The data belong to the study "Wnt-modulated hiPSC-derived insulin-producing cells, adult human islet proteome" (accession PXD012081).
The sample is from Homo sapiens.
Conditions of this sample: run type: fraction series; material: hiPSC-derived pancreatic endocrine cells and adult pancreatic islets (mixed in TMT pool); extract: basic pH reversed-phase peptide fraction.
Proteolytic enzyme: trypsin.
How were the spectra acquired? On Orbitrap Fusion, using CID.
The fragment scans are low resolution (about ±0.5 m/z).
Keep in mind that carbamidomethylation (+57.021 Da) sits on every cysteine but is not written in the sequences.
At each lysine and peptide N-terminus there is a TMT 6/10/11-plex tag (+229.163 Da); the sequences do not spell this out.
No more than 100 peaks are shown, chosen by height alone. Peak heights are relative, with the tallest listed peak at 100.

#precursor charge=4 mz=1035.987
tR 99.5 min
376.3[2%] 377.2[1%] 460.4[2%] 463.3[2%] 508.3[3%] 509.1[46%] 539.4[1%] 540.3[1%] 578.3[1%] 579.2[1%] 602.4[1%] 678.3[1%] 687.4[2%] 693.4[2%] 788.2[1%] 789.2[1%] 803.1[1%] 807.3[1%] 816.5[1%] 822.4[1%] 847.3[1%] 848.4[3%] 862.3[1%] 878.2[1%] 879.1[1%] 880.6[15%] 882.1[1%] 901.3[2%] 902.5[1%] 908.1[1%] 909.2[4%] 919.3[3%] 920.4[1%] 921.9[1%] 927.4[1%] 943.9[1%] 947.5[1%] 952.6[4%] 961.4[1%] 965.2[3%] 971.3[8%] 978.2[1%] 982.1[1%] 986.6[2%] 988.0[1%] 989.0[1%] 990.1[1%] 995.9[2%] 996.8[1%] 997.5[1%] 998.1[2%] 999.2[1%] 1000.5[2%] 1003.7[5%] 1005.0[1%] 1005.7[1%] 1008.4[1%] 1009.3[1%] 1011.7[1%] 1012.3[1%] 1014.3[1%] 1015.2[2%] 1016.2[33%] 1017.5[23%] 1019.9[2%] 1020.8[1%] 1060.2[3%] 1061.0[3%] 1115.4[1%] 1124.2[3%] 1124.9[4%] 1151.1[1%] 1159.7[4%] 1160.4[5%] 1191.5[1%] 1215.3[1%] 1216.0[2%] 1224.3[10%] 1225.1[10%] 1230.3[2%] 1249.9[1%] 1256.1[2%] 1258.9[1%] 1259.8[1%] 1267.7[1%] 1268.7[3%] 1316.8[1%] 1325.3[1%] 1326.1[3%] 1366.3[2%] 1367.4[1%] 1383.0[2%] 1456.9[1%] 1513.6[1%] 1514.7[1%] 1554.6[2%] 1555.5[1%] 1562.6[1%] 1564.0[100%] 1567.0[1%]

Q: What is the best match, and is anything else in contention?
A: AVSDWIDEQEKGSSEQAESDNM[+15.9949]DVPPEDDSK
Confidence: high, 99%

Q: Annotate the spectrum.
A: 463.3 = y2 | 693.4 = y4 | 919.3 = y6 | 880.6 = b11++ | 952.6 = b13++ | 995.9 = b14++ | 1060.2 = b15++ | 1124.9 = b16++ | 1160.4 = b17++ | 1225.1 = b18++ | 1383.0 = b21++ | 509.1 = y7++ or b7++ | 1016.2 = y7 or b7 | 920.4 = y6 isotope